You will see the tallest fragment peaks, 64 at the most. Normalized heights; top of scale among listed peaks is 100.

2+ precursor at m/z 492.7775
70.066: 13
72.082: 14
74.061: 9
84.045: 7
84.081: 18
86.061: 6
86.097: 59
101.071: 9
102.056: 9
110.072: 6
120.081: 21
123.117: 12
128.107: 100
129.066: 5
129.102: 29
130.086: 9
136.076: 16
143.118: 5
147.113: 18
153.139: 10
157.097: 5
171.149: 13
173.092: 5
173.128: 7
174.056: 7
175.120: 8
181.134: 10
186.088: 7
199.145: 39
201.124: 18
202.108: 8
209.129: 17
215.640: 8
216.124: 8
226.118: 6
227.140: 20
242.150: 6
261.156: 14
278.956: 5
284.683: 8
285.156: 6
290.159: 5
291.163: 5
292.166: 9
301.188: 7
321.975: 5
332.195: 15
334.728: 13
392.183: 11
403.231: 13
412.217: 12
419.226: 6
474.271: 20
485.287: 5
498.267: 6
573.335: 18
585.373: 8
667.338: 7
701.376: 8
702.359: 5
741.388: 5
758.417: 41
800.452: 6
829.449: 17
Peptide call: (+42.01)-IAGQVAAANK
Confidence in the match: moderate, 80%
Precursor neutral mass: 983.540 Da
Peaks accounted for: 72.082 is Imm-V, 84.045 is Imm-Q-NH3, 84.081 is Imm-K-NH3, 86.097 is Imm-L/I, 101.071 is Imm-Q, 128.107 is a(1), 129.066 is internal AG, 129.102 is y(1)-H2O, 130.086 is y(1)-NH3, 147.113 is y(1), 186.088 is internal GQ, 199.145 is a(2), 209.129 is b(2)-H2O, 227.140 is b(2), 242.150 is internal VAA, 261.156 is y(2), 285.156 is internal GQV, 332.195 is y(3), 403.231 is y(4), 412.217 is b(4), 474.271 is y(5), 573.335 is y(6), 741.388 is y(8)-NH3, 758.417 is y(8), 829.449 is y(9)

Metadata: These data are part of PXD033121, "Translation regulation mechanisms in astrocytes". The sample under study is from Mus musculus. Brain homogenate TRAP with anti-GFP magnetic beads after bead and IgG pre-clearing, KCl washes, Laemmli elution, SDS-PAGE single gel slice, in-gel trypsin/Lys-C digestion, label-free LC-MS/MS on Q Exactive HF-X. The proteins had been digested by trypsin. Peptide fragmentation: HCD.